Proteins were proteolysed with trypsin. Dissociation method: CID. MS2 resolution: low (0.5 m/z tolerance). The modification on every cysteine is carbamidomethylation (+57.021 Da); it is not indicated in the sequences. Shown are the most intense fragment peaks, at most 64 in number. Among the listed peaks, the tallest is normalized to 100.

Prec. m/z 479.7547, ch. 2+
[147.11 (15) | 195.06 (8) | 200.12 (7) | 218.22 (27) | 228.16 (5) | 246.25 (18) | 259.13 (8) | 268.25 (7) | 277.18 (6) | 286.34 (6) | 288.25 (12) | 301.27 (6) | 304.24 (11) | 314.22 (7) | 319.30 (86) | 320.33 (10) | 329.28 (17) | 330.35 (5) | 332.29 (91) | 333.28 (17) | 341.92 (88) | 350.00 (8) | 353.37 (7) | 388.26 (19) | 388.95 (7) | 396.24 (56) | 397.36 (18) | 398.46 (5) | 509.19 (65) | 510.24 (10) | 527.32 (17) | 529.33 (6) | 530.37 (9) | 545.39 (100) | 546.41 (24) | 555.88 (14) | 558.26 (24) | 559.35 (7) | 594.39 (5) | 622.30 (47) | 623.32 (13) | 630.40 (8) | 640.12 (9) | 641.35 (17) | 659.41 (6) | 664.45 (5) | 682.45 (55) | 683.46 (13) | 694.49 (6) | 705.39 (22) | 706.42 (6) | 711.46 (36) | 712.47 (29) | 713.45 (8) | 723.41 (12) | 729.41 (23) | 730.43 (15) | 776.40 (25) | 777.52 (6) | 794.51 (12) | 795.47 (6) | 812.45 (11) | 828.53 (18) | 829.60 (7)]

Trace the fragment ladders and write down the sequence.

The precursor has m/z 479.7547 and charge 2+, which gives a neutral mass of 957.495 Da.

The y series is read from the C-terminus and starts from water plus a proton (19.018):
y1 147.11: +128.09 = K/Q
y2 218.22: +71.11 = A
y3 319.30: +101.08 = T
y5 545.39: +226.09 = a gap (could be E + P, or L/I + L/I, in either order)
y6 682.45: +137.06 = H
The whole peptide (MH+) lies 276.05 above the last y ion, matching a gap (could be E + F, or E + M(+15.99), or L/I + Y, in either order)

b ladder, starting at 1.007 for a proton, read from the N-terminus:
b2 277.18: +276.17 = a gap (could be E + F, or E + M(+15.99), or L/I + Y, in either order)
b4 527.32: +250.14 = a gap (could be H + L/I, or S + Y, in either order)
b 812.45: +285.13 = a gap (could be E + R, or V + W, in either order)
Final b -> MH+ less water: 128.04 = K/Q

Between the cleavages of b 527.32 and y 545.39, by the precursor mass: 113.20 = L/I
Between the cleavages of b 527.32 and y 319.30, by the precursor mass: 112.89 = L/I

Result: <276.17>HLLTA(K/Q), incomplete where a mass is shown. Any L could be I.

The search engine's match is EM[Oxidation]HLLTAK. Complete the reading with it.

276.17 = EM[Oxidation] (calculated 276.078)
Whole peptide: calculated 957.495 Da, measured 957.495.

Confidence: confident
What each peak is:
- y1, 147.11
- y2-H2O, 200.12
- y2, 218.22
- b2-H2O, 259.13
- b2, 277.18
- y3-H2O, 301.27
- y3, 319.30
- y6^2, 341.92
- b3-H2O, 396.24
- b3-H2O isotope, 397.36
- b4-H2O, 509.19
- b4-H2O isotope, 510.24
- b4, 527.32
- y5, 545.39
- y5 isotope, 546.41
- b5-H2O, 622.30
- b5-H2O isotope, 623.32
- y6-H2O, 664.45
- y6, 682.45
- y6 isotope, 683.46
- b6-H2O, 723.41
- b7-H2O, 794.51
- b7-H2O isotope, 795.47
- b7, 812.45